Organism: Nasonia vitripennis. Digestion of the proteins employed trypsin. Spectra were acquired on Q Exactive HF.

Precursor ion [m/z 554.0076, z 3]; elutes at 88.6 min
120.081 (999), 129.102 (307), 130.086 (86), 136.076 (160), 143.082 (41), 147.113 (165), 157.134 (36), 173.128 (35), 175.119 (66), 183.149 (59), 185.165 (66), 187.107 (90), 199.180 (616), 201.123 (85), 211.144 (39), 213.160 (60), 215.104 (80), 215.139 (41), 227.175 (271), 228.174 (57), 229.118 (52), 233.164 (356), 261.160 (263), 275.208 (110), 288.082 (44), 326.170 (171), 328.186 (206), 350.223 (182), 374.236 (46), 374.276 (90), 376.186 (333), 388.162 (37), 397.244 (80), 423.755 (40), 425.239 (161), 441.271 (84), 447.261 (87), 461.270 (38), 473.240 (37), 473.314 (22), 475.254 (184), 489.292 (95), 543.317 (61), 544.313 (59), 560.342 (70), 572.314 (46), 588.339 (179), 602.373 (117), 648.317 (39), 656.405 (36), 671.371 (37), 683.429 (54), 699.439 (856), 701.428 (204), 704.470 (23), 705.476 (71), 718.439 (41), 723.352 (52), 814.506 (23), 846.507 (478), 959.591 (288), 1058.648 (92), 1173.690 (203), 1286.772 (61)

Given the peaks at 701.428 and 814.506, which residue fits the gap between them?
Gap of 113.078 observed, consistent with residue mass 113.084 for leucine or isoleucine (L/I).

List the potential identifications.
ILFLDVLFPLDVKK
Confidence: very strong
Lower-ranked matches: none found

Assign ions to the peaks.
120.081 -> imm. F | 129.102 -> y1-H2O | 130.086 -> y1-NH3 | 147.113 -> y1 | 183.149 -> PL-CO internal | 185.165 -> VL-CO internal | 187.107 -> DV-CO internal | 199.180 -> a2 | 201.123 -> LD-CO internal | 211.144 -> PL internal | 213.160 -> VL internal | 215.104 -> DV internal | 227.175 -> b2 | 229.118 -> LD internal | 233.164 -> LF-CO internal | 261.160 -> LF internal | 275.208 -> y2 | 326.170 -> PLD internal | 328.186 -> LDV internal | 350.223 -> y6^2 | 374.276 -> y3 | 376.186 -> FLD internal | 423.755 -> y7^2 | 425.239 -> PLDV internal | 441.271 -> LDVL internal | 473.240 -> FPLD internal | 475.254 -> FLDV internal | 699.439 -> y6 | 701.428 -> b6 | 814.506 -> b7 | 846.507 -> y7 | 959.591 -> y8 | 1173.690 -> y10 | 1286.772 -> y11

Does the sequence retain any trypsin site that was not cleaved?
Missed sites: 1, after K13.

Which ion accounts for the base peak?
The peak at m/z 120.081 is the ion imm. F, which here means the immonium ion of phenylalanine.